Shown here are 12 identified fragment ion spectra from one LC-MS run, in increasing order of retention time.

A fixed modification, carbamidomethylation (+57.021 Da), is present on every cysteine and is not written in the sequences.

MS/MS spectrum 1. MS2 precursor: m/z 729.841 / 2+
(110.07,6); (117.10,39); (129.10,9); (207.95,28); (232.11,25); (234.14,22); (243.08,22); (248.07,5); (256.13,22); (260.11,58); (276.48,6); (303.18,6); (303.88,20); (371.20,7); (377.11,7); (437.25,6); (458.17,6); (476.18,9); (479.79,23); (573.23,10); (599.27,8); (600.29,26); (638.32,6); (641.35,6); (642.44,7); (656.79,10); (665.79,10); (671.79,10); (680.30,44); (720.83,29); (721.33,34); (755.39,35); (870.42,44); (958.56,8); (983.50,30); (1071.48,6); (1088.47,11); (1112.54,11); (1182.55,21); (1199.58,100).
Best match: VCSELDNNRHSK (confidence 99%)
Modifications: only the fixed ones; Taxon: Homo sapiens; Observed mass: 1457.667 Da
Matched peaks: y10 (1199.58), b2 (260.11), y11 2+ (680.30), y7 (870.42), y6 (755.39), parent-NH3 2+ (721.33), y8 (983.50), parent-H2O 2+ (720.83), y10 2+ (600.29), a2 (232.11), y2 (234.14), y10-NH3 (1182.55), y9 (1112.54), b9 (1088.47), b11 2+ (656.79), y11-NH3 2+ (671.79), y1-H2O (129.10), b4 (476.18), y3 (371.20), internal CSE (377.11), imm. H (110.07), b4-H2O (458.17), y5 (641.35), internal CS (248.07)

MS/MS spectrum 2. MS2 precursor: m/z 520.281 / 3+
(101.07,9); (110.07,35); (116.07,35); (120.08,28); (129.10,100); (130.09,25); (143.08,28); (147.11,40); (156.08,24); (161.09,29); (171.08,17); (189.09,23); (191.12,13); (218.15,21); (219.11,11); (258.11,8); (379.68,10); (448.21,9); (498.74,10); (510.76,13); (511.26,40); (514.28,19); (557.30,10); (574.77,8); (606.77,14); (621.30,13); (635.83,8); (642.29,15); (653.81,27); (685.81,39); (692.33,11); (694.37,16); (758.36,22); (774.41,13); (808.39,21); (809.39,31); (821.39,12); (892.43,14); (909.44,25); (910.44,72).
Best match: ESGRKVQSGNINAAK (confidence 90%)
Modifications: none; Taxon: Homo sapiens; Observed mass: 1557.821 Da
Matched peaks: y1-H2O (129.10), y1 (147.11), y1-NH3 (130.09), a2 (189.09), y2 (218.15), parent-H2O 3+ (514.28), y8 (774.41), imm. Q (101.07), b12 2+ (635.83)

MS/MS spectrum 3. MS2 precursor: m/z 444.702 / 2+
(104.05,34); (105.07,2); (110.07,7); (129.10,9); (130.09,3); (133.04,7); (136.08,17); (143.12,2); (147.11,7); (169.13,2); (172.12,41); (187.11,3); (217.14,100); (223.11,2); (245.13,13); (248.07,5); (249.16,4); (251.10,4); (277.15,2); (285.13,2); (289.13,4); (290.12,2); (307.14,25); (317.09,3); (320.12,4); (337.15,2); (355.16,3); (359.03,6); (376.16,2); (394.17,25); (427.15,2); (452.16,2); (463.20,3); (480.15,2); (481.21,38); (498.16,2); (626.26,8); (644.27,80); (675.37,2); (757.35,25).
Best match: MLYSSCK (confidence 99%)
Modifications: only the fixed ones; Observed mass: 887.389 Da
Matched peaks: a2 (217.14), y5 (644.27), y4 (481.21), imm. M (104.05), y3 (394.17), y6 (757.35), y2 (307.14), imm. Y (136.08), b2 (245.13), y1-H2O (129.10), y5-H2O (626.26), y1 (147.11), imm. C(cam) (133.04), internal SC (248.07), internal LY-CO (249.16), y2-H2O (289.13), internal YS (251.10), y4-H2O (463.20), y1-NH3 (130.09), y3-H2O (376.16), y2-NH3 (290.12), internal YS-CO (223.11), internal LY (277.15), internal YSSC (498.16)

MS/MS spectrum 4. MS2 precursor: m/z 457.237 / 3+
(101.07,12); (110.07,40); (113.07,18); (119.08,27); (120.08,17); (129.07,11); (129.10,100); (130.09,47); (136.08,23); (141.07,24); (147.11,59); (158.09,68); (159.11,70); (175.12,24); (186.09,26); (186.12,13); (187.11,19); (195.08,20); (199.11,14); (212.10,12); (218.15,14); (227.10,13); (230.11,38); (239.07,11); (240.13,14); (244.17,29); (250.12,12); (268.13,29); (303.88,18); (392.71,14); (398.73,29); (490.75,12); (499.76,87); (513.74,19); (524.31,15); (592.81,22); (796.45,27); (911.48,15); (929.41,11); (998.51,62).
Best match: NASVSDSGKYTIK (confidence 99%)
Modifications: none; Taxon: Homo sapiens; Observed mass: 1368.689 Da
Matched peaks: y1-H2O (129.10), y9 2+ (499.76), internal SV-CO (159.11), a2 (158.09), y9 (998.51), y1 (147.11), y1-NH3 (130.09), y7 2+ (398.73), y7 (796.45), b2 (186.09), imm. Y (136.08), y11 2+ (592.81), internal SV (187.11), y4 (524.31), y8 (911.48), internal GK (186.12), y9-H2O 2+ (490.75)

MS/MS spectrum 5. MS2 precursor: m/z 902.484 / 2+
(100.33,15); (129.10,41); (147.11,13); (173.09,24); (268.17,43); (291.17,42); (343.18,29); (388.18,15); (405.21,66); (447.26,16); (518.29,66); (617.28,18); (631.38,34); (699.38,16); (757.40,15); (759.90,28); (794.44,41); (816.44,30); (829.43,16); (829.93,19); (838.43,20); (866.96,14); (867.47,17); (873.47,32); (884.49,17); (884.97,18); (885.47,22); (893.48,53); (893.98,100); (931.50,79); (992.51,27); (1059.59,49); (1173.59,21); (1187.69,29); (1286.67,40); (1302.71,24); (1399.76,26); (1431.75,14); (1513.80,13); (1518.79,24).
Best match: ATLSEDKKHYILNGSK (confidence 99%)
Modifications: none; Taxon: Homo sapiens; Observed mass: 1802.953 Da
Matched peaks: parent-NH3 2+ (893.98), y8 (931.50), y5 (518.29), y4 (405.21), parent-H2O 2+ (893.48), y9 (1059.59), b3-H2O (268.17), y3 (291.17), y1-H2O (129.10), y7 (794.44), b11 (1286.67), y6 (631.38), b8 (873.47), y14 2+ (816.44), y10 (1187.69), y13 2+ (759.90), b9-H2O (992.51), b12 (1399.76), y11 (1302.71), b2 (173.09), y13 (1518.79), b10 (1173.59), b15 2+ 13C (829.93), b6 (617.28), y15 2+ 13C (867.47), b15 2+ (829.43), b13 2+ (757.40), y4-NH3 (388.18), y12 (1431.75), y15 2+ (866.96), y1 (147.11), b13 (1513.80)

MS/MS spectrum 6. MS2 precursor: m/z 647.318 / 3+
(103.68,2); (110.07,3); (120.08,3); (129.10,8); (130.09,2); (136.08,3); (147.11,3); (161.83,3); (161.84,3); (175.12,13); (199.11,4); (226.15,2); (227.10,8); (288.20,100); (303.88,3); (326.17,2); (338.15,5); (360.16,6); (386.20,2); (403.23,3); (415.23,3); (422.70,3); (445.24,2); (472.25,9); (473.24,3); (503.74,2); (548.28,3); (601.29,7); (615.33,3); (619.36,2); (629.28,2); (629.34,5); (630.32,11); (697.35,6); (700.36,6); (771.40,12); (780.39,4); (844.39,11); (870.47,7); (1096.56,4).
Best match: GPKLDADM[+15.9949]PEVAVEGPNGK (confidence 99%)
Modifications: oxidation on M8; Taxon: Homo sapiens; Observed mass: 1938.932 Da
Matched peaks: y8 (771.40), b8 (844.39), y5 (472.25), y1-H2O (129.10), y6 (601.29), y9 (870.47), b7 (697.35), y7 (700.36), b8-CH4SO (780.39), y11 (1096.56), y1 (147.11), y4 (415.23), b8 2+ (422.70), y1-NH3 (130.09), y8 2+ (386.20), internal PEV (326.17)

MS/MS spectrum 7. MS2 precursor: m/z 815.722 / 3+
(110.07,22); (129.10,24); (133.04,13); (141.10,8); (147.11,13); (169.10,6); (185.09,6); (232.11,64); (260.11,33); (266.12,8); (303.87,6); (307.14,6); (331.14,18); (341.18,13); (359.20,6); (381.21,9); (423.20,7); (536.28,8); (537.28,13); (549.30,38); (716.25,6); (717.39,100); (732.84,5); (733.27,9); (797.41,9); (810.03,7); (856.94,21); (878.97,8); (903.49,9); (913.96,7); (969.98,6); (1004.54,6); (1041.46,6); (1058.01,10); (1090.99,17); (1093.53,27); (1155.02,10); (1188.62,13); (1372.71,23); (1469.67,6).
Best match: CVACQNPDKPSPSTSVPAPASFK (confidence 99%)
Modifications: only the fixed ones; Taxon: Homo sapiens; Observed mass: 2444.144 Da
Matched peaks: y7 (717.39), a2 (232.11), y5 (549.30), b2 (260.11), y21 2+ (1093.53), y1-H2O (129.10), y14 (1372.71), y17 2+ (856.94), b3 (331.14), y12 (1188.62), a1 (133.04), y11-H2O 2+ (537.28), internal PDK (341.18), y1 (147.11), y20 2+ (1058.01), y9 (903.49), b6 (733.27), y3 (381.21), internal PA-CO (141.10), y18 2+ (913.96), internal PA (169.10), y7 2+ (359.20), b6-NH3 (716.25), y10 (1004.54), internal PS (185.09)

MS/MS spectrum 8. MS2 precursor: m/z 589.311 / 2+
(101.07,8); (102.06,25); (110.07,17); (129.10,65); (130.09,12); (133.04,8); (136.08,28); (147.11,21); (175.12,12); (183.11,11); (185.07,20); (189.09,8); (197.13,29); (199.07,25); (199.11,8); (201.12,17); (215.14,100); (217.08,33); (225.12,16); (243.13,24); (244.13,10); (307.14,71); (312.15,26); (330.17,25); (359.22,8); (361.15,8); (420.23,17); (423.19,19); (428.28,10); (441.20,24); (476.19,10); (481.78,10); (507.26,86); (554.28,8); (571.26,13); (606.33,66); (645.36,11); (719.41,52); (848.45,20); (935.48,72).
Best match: ELSELVSICK (confidence 99%)
Modifications: only the fixed ones; Taxon: Homo sapiens; Observed mass: 1176.607 Da
Matched peaks: a2 (215.14), y4 (507.26), y8 (935.48), y2 (307.14), y5 (606.33), y1-H2O (129.10), y6 (719.41), internal SE (217.08), b3-H2O (312.15), a1 (102.06), internal SE-H2O (199.07), b3 (330.17), b2 (243.13), b4-H2O (441.20), y1 (147.11), y7 (848.45), internal LS (201.12), y3 (420.23), b2-H2O (225.12), y1-NH3 (130.09), internal LS-H2O (183.11), b5-H2O (554.28), internal SIC (361.15), internal SE-CO (189.09), imm. C(cam) (133.04)

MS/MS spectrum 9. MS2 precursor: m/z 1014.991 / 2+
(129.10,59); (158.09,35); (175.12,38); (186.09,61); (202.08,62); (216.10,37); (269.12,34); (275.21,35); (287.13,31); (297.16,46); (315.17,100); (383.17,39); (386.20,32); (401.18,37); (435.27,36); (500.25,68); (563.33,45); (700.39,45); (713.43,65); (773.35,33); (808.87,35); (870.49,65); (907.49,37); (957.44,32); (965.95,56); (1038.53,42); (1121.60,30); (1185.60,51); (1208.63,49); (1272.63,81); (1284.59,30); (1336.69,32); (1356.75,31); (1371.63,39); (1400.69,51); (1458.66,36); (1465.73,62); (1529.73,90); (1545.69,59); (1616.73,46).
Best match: NATNVEQSFMTM[+15.9949]AAEIKK (confidence 99%)
Modifications: oxidation on M12; Taxon: Homo sapiens; Observed mass: 2027.967 Da
Matched peaks: internal TNV (315.17), y13 (1529.73), y11 (1272.63), b5 (500.25), y13-CH4SO (1465.73), b2 (186.09), y1-H2O (129.10), y12 (1400.69), y10 (1185.60), y11-CH4SO (1208.63), internal TNV-H2O (297.16), y9 (1038.53), b4-H2O (383.17), b4 (401.18), y8 (907.49), a2 (158.09), y2 (275.21), b3-H2O (269.12), internal ATNV (386.20), y12-CH4SO (1336.69), b3 (287.13), y10-CH4SO (1121.60)

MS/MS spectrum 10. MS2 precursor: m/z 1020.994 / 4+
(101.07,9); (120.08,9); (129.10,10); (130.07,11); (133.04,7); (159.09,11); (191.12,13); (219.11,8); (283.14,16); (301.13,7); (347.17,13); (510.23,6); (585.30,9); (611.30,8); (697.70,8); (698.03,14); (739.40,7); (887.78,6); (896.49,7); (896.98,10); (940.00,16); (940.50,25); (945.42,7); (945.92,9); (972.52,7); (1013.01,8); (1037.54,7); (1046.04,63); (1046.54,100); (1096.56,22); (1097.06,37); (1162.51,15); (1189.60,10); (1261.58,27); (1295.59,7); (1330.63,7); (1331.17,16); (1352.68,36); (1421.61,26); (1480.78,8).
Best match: AFQYVETHGEVCPANWTPDSPTIKPSPAASKEYFQK (confidence 90%)
Modifications: only the fixed ones; Taxon: Homo sapiens; Observed mass: 4079.947 Da
Matched peaks: y19 2+ 13C (1046.54), y19 2+ (1046.04), y20 2+ 13C (1097.06), y12 (1352.68), b11 (1261.58), b12 (1421.61), y17 2+ 13C (940.50), y20 2+ (1096.56), internal PAN (283.14), y17 2+ (940.00), b10 (1162.51), y19 3+ 13C (698.03), b3 (347.17), a2 (191.12), imm. W (159.09), y1-H2O (129.10), y21 2+ (1189.60), y16 2+ 13C (896.98), imm. Q (101.07), b16 2+ 13C (945.92), y4 (585.30), imm. F (120.08), y19 3+ (697.70), b2 (219.11), internal PDSPTI (611.30), y13 (1480.78), b16 2+ (945.42), imm. C(cam) (133.04), y16 2+ (896.49), y19-NH3 2+ (1037.54), internal NW (301.13), b4 (510.23)

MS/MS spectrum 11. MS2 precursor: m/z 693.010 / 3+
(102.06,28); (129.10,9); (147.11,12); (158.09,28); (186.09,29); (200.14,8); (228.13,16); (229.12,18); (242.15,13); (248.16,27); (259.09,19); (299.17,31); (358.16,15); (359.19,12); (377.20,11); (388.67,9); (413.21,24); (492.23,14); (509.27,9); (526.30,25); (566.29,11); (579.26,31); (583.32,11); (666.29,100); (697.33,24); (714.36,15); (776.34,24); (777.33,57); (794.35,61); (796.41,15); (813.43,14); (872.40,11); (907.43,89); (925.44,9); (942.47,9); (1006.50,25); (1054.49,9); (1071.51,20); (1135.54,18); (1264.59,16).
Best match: NALNIGMVEEVLQSSDETK (confidence 99%)
Modifications: none; Taxon: Homo sapiens; Observed mass: 2076.008 Da
Matched peaks: y6 (666.29), y8 (907.43), y7 (794.35), y7-NH3 (777.33), b3 (299.17), y5 (579.26), b2 (186.09), a2 (158.09), imm. E (102.06), y2 (248.16), b5 (526.30), y9 (1006.50), b7-NH3 (697.33), y7-H2O (776.34), b4 (413.21), b10 (1071.51), internal EE (259.09), internal VE (229.12), y10 (1135.54), y11 (1264.59), internal LN (228.13), internal VEE (358.16), b7 (714.36), b8-NH3 (796.41), y4 (492.23), b8 (813.43), internal LQ (242.15), y1 (147.11), y3-H2O (359.19), b6-NH3 (566.29), y3 (377.20), b6 (583.32), y1-H2O (129.10), b9 (942.47), y7-H2O 2+ (388.67), b9-NH3 (925.44), b5-NH3 (509.27), b10-NH3 (1054.49), internal LN-CO (200.14)

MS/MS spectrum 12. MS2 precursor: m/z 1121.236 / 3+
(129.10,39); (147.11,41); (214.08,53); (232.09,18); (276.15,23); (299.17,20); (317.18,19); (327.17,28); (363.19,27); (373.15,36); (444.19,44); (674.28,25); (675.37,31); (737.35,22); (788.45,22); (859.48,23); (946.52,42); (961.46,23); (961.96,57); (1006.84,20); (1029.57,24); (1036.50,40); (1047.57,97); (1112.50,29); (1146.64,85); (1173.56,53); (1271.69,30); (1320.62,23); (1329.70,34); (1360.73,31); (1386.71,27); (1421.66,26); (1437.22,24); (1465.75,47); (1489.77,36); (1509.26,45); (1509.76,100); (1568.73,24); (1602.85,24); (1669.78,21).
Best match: GSSLSGTDDGAQEVVKDILEDVVTSAIKEAAEK (confidence 99%)
Modifications: none; Taxon: Homo sapiens; Observed mass: 3360.686 Da
Matched peaks: y29 2+ 13C (1509.76), y10 (1047.57), y11 (1146.64), b3-H2O (214.08), y28 2+ (1465.75), y29 2+ (1509.26), y9 (946.52), y1 (147.11), y1-H2O (129.10), y14 (1489.77), y13 (1360.73), y6 (675.37), y24 2+ (1271.69), b4-H2O (327.17), y26 2+ (1386.71), y27 2+ (1437.22), y15 (1602.85), y19 2+ (1029.57), y8 (859.48), y2 (276.15), y7 (788.45), b3 (232.09)

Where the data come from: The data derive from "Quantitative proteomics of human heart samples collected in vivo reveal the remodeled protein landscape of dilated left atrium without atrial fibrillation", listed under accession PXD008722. The sample was sourced from Homo sapiens. Recorded for this sample: material: right atrium biopsy; clinical group: mitral valve regurgitation; fraction: 12. Cleavage enzyme: trypsin. Instrument = Q Exactive; fragmentation = HCD.